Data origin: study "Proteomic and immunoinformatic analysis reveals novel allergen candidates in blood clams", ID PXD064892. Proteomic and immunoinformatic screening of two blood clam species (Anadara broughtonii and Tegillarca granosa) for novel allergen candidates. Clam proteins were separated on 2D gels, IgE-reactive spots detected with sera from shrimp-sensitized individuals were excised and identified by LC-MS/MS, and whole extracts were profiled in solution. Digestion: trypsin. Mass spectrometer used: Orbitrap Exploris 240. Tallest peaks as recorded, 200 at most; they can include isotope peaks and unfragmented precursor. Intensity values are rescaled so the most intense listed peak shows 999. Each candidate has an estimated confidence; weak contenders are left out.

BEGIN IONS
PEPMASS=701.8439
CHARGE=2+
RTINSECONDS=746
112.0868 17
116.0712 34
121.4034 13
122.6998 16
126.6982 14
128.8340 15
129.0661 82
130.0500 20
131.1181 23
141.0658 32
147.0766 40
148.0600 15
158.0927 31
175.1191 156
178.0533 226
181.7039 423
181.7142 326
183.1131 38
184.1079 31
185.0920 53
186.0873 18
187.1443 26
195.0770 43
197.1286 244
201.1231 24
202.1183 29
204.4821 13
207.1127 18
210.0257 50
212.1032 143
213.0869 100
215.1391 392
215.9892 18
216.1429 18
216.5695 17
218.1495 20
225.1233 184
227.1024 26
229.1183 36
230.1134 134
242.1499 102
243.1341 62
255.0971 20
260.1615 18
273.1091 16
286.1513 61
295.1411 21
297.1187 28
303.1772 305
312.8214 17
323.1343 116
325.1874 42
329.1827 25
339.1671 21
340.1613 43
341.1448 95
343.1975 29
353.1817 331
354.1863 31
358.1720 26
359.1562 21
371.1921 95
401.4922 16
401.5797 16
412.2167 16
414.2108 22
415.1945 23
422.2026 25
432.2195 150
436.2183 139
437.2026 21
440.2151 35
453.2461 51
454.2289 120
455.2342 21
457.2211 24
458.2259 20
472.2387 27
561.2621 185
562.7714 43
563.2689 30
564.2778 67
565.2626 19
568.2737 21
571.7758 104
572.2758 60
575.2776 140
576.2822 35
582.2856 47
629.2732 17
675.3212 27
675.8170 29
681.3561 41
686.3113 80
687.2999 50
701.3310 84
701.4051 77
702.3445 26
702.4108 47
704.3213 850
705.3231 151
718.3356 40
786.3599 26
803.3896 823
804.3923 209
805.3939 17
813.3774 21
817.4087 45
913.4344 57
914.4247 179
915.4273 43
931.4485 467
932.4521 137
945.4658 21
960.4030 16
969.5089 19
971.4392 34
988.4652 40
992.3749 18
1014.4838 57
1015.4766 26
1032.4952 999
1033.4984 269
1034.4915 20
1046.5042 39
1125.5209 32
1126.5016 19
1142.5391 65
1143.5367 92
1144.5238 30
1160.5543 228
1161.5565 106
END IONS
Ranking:
1. ELQTQIEEEQR: secure
Modifications: none | Molecular formula: C57H95N17O24 | Cleavages seen: 8 of 10 | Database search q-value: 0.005 | Precursor neutral mass: 1401.673 Da
Peak labels: Imm-R-NH3 at 112.0868 | y1-NH3 at 158.0927 | y1 at 175.1191 | internal-QT-CO at 202.1183 | internal-QT-H2O at 212.1032 | a2 at 215.1391 | a2 isotope at 216.1429 | b2-H2O at 225.1233 | internal-QT at 230.1134 | internal-LQ at 242.1499 | b2 at 243.1341 | y2-NH3 at 286.1513 | y2 at 303.1772 | internal-QTQ-H2O at 340.1613 | a3 at 343.1975 | b3-H2O at 353.1817 | b3-H2O isotope at 354.1863 | internal-QTQ at 358.1720 | b3 at 371.1921 | y3-H2O at 414.2108 | y3-NH3 at 415.1945 | y3 at 432.2195 | b4-H2O at 454.2289 | b4-H2O isotope at 455.2342 | y7-H2O^2+ at 457.2211 | b4 at 472.2387 | y4 at 561.2621 | y9-H2O^2+ at 571.7758 | y9-H2O^2+ isotope at 572.2758 | b5-H2O at 582.2856 | y6-NH3 at 786.3599 | y6 at 803.3896 | y6 isotope at 804.3923 | y6 2nd isotope at 805.3939 | y7-H2O at 913.4344 | y7-NH3 at 914.4247 | y7-NH3 isotope at 915.4273 | y7 at 931.4485 | y7 isotope at 932.4521 | y8-H2O at 1014.4838 | y8 at 1032.4952 | y8 isotope at 1033.4984 | y9-H2O at 1142.5391 | y9-NH3 at 1143.5367 | y9 at 1160.5543 | y9 isotope at 1161.5565